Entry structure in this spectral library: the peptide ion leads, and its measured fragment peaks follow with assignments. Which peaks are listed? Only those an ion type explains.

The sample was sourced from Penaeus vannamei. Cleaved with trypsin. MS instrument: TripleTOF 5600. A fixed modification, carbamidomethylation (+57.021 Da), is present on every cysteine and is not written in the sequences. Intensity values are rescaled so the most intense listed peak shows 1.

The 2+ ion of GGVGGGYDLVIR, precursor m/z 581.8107
136.074 ... 0.10 imm(Y); 175.120 ... 0.08 y1+;
214.121 ... 0.15 b3+; 271.143 ... 0.09 b4+;
288.203 ... 0.12 y2+; 387.267 ... 0.13 y3+;
500.359 ... 0.41 y4+; 572.804 ... 0.09 p-H2O++;
615.386 ... 0.33 y5+; 778.441 ... 0.13 y6+;
835.461 ... 0.51 y7+; 892.494 ... 0.77 y8+;
932.486 ... 0.08 y9-NH3+; 949.515 ... 1.00 y9+
Reliability: 99%

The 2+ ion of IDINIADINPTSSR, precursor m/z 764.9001
175.120 ... 0.04 y1+; 200.141 ... 0.05 int. IN-CO;
201.123 ... 0.09 a2+; 228.134 ... 0.13 int. IN;
229.121 ... 0.17 b2+; 342.205 ... 0.04 b3+;
343.159 ... 0.10 int. DIN; 414.199 ... 0.03 int. NIAD;
439.217 ... 0.04 b4-NH3+; 456.243 ... 0.22 b4+;
541.336 ... 0.04 a5+; 547.282 ... 0.17 y5+;
569.323 ... 0.04 b5+; 644.292 ... 0.04 y6-NH3+;
661.324 ... 0.19 y6+; 738.362 ... 0.06 b7-NH3+;
774.407 ... 0.33 y7+; 889.433 ... 0.23 y8+;
960.473 ... 1.00 y9+; 1073.558 ... 0.11 y10+;
1187.600 ... 0.16 y11+
Reliability: 99%

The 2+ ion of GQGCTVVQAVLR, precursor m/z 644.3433
175.122 ... 0.14 y1+; 186.088 ... 0.32 b2+;
243.112 ... 0.28 b3+; 398.242 ... 0.12 int. VVQA;
458.315 ... 0.27 y4+; 569.348 ... 0.18 y5-NH3+;
586.360 ... 0.49 y5+; 685.445 ... 0.89 y6+;
784.494 ... 0.46 y7+; 885.557 ... 0.68 y8+;
1045.598 ... 0.11 y9+; 1102.612 ... 1.00 y10+
Reliability: 99%

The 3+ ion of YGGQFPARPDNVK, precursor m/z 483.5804
101.072 ... 0.03 imm(Q); 120.081 ... 0.03 imm(F);
129.101 ... 0.03 y1-H2O+; 130.087 ... 0.03 y1-NH3+;
136.077 ... 0.46 imm(Y); 147.112 ... 0.03 y1+;
193.098 ... 0.05 a2+; 221.095 ... 0.09 b2+;
243.107 ... 0.10 int. GGQ; 246.181 ... 0.04 y2+;
278.116 ... 0.03 b3+; 360.217 ... 0.03 y3+;
406.167 ... 0.03 b4+; 477.903 ... 0.03 p-NH3+++;
577.794 ... 0.03 y10-NH3++; 643.314 ... 0.30 b12-NH3++;
651.322 ... 0.03 int. PARPDN; 879.479 ... 0.03 y8-NH3+;
896.495 ... 0.10 y8+; 1043.565 ... 0.22 y9+;
1171.626 ... 0.05 y10+; 1203.560 ... 0.02 b11+;
1228.646 ... 0.36 y11+; 1285.664 ... 1.00 y12+;
1448.731 ... 0.55 p+
Reliability: 99%

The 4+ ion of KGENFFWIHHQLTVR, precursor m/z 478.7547
110.071 ... 0.13 imm(H); 120.081 ... 0.66 imm(F);
159.092 ... 0.25 imm(W); 175.122 ... 0.05 y1+;
251.150 ... 0.13 int. IH; 274.187 ... 0.04 y2+;
275.125 ... 0.08 int. HH; 315.165 ... 0.06 b3+;
334.157 ... 0.07 int. FW; 375.232 ... 0.16 y3+;
412.183 ... 0.27 b4-NH3+; 429.210 ... 0.17 b4+;
437.230 ... 0.11 y7-NH3++; 488.316 ... 0.14 y4+;
558.266 ... 0.05 b5-H2O+; 559.252 ... 0.20 b5-NH3+;
576.286 ... 0.16 b5+; 598.371 ... 0.04 y5-H2O+;
599.355 ... 0.05 y5-NH3+; 616.369 ... 0.31 y5+;
723.336 ... 0.13 b6+; 753.436 ... 0.69 y6+;
873.483 ... 0.05 y7-NH3+; 890.499 ... 0.49 y7+;
1003.578 ... 0.41 y8+; 1172.634 ... 0.08 y9-NH3+;
1189.663 ... 1.00 y9+; 1336.748 ... 0.25 y10+
Reliability: 99%

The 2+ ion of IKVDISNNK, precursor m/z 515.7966
129.102 ... 0.35 y1-H2O+; 147.114 ... 0.02 y1+;
229.118 ... 0.02 int. DI; 242.189 ... 0.13 b2+;
244.130 ... 0.03 y2-NH3+; 261.161 ... 0.03 y2+;
341.254 ... 0.07 b3+; 358.174 ... 0.02 y3-NH3+;
375.195 ... 0.05 y3+; 445.201 ... 0.04 y4-NH3+;
456.278 ... 0.04 b4+; 462.233 ... 0.10 y4+;
558.289 ... 0.03 y5-NH3+; 569.362 ... 0.03 b5+;
575.313 ... 0.12 y5+; 673.309 ... 0.03 y6-NH3+;
690.334 ... 0.29 y6+; 772.383 ... 0.04 y7-NH3+;
789.399 ... 0.67 y7+; 900.477 ... 0.04 y8-NH3+;
917.513 ... 0.18 y8+; 1030.590 ... 1.00 p+
Reliability: 99%